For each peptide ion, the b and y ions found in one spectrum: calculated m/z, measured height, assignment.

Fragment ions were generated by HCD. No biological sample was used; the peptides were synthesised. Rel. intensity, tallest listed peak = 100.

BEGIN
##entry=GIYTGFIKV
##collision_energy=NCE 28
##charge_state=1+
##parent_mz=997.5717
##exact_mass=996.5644
246.181;35% <y(2)>
334.176;8% <b(3)>
359.265;22% <y(3)>
435.224;9% <b(4)>
492.245;19% <b(5)>
506.334;16% <y(4)>
563.355;31% <y(5)>
639.314;100% <b(6)>
664.403;31% <y(6)>
752.398;48% <b(7)>
827.466;31% <y(7)>
880.493;9% <b(8)>
END

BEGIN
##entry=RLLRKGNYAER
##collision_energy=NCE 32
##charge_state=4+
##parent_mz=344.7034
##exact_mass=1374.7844
175.119;72% <y(1)>
270.192;28% <b(2)>
304.162;97% <y(2)>
362.751;28% <b(6)²⁺>
375.199;100% <y(3)>
419.772;65% <b(7)²⁺>
538.262;12% <y(4)>
END

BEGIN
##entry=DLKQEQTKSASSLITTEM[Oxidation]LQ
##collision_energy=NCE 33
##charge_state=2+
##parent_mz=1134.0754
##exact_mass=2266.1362
147.076;100% <y(1)>
229.118;13% <b(2)>
260.160;73% <y(2)>
357.213;20% <b(3)>
407.196;39% <y(3)>
485.272;43% <b(4)>
614.314;40% <b(5)>
652.328;6% <b(12)²⁺>
708.870;10% <b(13)²⁺>
738.334;9% <y(6)>
742.373;24% <b(6)>
765.412;8% <b(14)²⁺>
843.421;12% <b(7)>
971.516;12% <b(8)>
1129.585;10% <b(10)>
END

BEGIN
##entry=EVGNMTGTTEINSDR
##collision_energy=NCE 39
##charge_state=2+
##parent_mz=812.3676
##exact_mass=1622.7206
175.119;100% <y(1)>
229.118;7% <b(2)>
290.146;6% <y(2)>
377.178;7% <y(3)>
491.221;25% <y(4)>
604.305;27% <y(5)>
733.348;9% <y(6)>
834.395;16% <y(7)>
935.443;15% <y(8)>
992.464;50% <y(9)>
1093.512;37% <y(10)>
1224.552;15% <y(11)>
1395.617;5% <y(13)>
END

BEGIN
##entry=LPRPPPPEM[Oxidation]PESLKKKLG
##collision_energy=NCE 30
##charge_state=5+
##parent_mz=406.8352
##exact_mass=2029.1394
189.123;13% <y(2)>
211.144;31% <b(2)>
232.653;29% <b(4)²⁺>
281.179;54% <b(5)²⁺>
287.208;3% <y(5)²⁺>
317.218;16% <y(3)>
329.705;57% <b(6)²⁺>
333.878;7% <y(9)³⁺>
367.245;7% <b(3)>
378.232;16% <b(7)²⁺>
387.266;12% <y(7)²⁺>
442.753;28% <b(8)²⁺>
445.313;19% <y(4)>
451.787;10% <y(8)²⁺>
458.255;5% <y(12)³⁺>
500.314;100% <y(9)²⁺>
555.308;5% <y(15)³⁺>
561.351;5% <b(5)>
573.408;10% <y(5)>
573.831;9% <y(10)²⁺>
638.352;3% <y(11)²⁺>
686.879;12% <y(12)²⁺>
735.405;3% <y(13)²⁺>
773.524;14% <y(7)>
902.567;6% <y(8)>
999.620;7% <y(9)>
END

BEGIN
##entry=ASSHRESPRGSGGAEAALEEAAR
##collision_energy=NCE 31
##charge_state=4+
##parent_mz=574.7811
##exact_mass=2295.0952
159.076;2% <b(2)>
175.119;4% <y(1)>
246.156;3% <y(2)>
317.193;8% <y(3)>
344.685;4% <y(6)²⁺>
380.203;1% <y(7)²⁺>
446.236;20% <y(4)>
446.548;1% <b(14)³⁺>
489.563;8% <b(15)³⁺>
513.242;5% <b(16)³⁺>
536.921;1% <b(17)³⁺>
574.615;6% <b(18)³⁺>
575.278;100% <y(5)>
605.290;2% <b(12)²⁺>
616.299;1% <y(13)²⁺>
633.800;3% <b(13)²⁺>
668.311;1% <b(6)>
669.319;13% <b(14)²⁺>
684.323;1% <b(21)³⁺>
688.362;17% <y(6)>
713.349;2% <y(21)³⁺>
733.840;38% <b(15)²⁺>
742.360;2% <y(22)³⁺>
759.400;7% <y(7)>
769.359;33% <b(16)²⁺>
804.877;42% <b(17)²⁺>
830.437;2% <y(8)>
861.419;6% <b(18)²⁺>
925.941;1% <b(19)²⁺>
END